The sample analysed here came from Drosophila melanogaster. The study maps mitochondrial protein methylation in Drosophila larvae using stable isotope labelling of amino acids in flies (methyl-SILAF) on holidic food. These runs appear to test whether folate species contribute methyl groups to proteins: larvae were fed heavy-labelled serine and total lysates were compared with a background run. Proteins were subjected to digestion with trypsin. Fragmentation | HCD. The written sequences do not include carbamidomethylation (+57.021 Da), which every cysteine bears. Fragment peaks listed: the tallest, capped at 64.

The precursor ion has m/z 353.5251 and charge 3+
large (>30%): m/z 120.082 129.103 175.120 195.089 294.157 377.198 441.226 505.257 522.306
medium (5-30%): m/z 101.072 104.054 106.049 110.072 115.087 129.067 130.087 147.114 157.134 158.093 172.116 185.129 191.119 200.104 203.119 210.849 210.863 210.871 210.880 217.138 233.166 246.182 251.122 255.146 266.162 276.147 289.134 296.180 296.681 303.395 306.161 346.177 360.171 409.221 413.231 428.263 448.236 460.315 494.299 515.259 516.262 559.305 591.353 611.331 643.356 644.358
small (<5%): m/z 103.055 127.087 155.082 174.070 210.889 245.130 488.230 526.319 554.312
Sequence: HGVFIGAAMR [0.99]
Modifications: none
Molecular formula: C47H75N15O11S
Monoisotopic mass: 1057.5491 Da
Cleavages seen: 8 of 9
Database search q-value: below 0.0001
Observed mass: 1057.553 Da
Annotation: 175.120 y1; 306.161 y2; 377.198 y3; 448.236 y4; 505.257 y5; 195.089 b2; 294.157 b3; 441.226 b4; 554.312 b5; 611.331 b6; 158.093 y1-NH3; 289.134 y2-NH3; 360.171 y3-NH3; 488.230 y5-NH3; 276.147 b3-H2O; 266.162 a3; 413.231 a4; 526.319 a5; 101.072 internal GA-CO; 129.067 internal GA; 200.104 internal GAA; 104.054 immonium M; 110.072 immonium H; 120.082 immonium F